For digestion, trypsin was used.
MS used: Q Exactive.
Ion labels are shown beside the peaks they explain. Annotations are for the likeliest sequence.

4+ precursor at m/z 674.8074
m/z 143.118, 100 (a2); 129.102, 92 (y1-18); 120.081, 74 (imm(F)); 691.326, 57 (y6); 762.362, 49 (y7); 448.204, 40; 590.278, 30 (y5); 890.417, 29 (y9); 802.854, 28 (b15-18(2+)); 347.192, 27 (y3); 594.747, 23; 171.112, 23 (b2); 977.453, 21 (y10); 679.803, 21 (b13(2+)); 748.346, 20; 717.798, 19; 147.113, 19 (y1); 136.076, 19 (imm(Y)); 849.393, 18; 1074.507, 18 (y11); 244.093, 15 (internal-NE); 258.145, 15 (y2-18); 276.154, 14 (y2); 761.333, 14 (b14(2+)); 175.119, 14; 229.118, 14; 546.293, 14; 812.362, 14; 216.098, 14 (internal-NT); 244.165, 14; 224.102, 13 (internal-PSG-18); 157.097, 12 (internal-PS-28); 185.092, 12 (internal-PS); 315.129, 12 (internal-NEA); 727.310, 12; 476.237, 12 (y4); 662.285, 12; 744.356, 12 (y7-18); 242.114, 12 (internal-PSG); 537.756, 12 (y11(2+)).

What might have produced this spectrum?
GLFGNTHGHQGHDYTPSGAATNEAEK
Certainty: near certain

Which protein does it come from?
WW domain-containing protein (CC77DRAFT_801965, A0A177DNZ5, Alternaria alternata), residues 166 to 191; the same sequence is also encoded elsewhere (other genes: 1).

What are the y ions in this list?
y1, y2, y3, y4, y5, y6, y7, y9, y10 and y11.

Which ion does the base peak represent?
The annotation at m/z 143.118 is a2, which stands for the first 2 residues (GL), charge 1+, minus CO.

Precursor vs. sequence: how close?
Theoretical m/z 674.8076; mass error -0.2 ppm.